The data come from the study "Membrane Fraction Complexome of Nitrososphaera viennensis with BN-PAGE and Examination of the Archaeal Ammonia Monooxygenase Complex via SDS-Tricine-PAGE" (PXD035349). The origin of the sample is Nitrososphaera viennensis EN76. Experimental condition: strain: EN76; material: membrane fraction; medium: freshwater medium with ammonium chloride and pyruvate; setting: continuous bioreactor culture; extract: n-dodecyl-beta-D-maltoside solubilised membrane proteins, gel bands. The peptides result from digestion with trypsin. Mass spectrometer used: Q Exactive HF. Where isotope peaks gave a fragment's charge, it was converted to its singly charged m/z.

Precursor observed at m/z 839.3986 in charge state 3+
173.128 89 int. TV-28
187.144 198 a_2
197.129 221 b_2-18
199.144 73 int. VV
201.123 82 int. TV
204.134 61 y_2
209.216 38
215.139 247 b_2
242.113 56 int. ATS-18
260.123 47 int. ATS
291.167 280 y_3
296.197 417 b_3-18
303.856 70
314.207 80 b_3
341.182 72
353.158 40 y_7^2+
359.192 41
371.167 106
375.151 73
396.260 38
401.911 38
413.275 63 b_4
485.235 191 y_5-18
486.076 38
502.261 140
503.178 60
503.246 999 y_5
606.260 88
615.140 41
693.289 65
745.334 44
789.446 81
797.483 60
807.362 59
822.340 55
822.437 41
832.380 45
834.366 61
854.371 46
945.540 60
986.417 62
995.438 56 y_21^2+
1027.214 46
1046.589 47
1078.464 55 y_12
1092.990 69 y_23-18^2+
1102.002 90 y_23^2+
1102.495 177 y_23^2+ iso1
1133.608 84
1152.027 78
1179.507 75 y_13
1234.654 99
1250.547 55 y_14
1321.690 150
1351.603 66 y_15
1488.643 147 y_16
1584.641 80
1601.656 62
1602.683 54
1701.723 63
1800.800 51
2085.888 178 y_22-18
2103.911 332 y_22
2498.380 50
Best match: LTVVNDDSAIHTATSGTGASDPN[+0.9840]SGK
Match confidence: uncertain, 60%
Neutral mass: 2515.174 Da